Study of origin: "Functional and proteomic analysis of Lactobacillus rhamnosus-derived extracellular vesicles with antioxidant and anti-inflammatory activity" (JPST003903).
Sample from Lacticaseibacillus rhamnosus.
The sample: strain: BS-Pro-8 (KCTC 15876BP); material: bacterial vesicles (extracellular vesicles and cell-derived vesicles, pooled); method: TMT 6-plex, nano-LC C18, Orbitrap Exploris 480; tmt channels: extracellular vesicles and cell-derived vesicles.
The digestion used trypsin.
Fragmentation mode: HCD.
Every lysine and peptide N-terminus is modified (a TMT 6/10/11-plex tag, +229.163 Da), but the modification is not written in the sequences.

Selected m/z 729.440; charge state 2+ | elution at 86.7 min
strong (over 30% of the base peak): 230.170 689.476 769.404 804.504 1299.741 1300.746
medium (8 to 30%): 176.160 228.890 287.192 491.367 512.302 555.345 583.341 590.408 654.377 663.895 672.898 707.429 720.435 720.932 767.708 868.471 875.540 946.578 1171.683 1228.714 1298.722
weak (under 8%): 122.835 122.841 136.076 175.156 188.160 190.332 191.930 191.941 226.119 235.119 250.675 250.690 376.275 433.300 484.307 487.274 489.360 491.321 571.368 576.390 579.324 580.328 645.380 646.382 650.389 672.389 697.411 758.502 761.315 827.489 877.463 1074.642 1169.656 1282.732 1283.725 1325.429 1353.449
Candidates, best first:
- GPQAAN(deam)VTKL (confidence 0.99)
Mods: deamidation on N6 | Formula: C59[13C]8H114N14[15N]2O19 | Calculated mass: 1456.8655 Da | Matched intensity: 53% | Cleavages seen: 9 of 9 | From protein: Cold-shock protein (BWR10_02770, A0A0D6UDG8) | Protein positions: 57-66 | Neutral mass: 1456.865 Da | Stretches of unproven order: none
Ion assignments: 769.40 [b6], 689.48 [y4], 230.17 [cleaved tag], 804.50 [y5], 583.34 [b4], 590.41 [y3], 654.38 [b5], 287.19 [b1], 720.93 [parent-NH3 2+], 512.30 [b3], 663.90 [b9 2+], 868.47 [b7], 875.54 [y6], 1171.68 [y9], 946.58 [y7], 720.44 [parent-H2O 2+], 555.35 [a4], 489.36 [y2], 226.12 [internal-PQ], 1074.64 [y8], 484.31 [a3]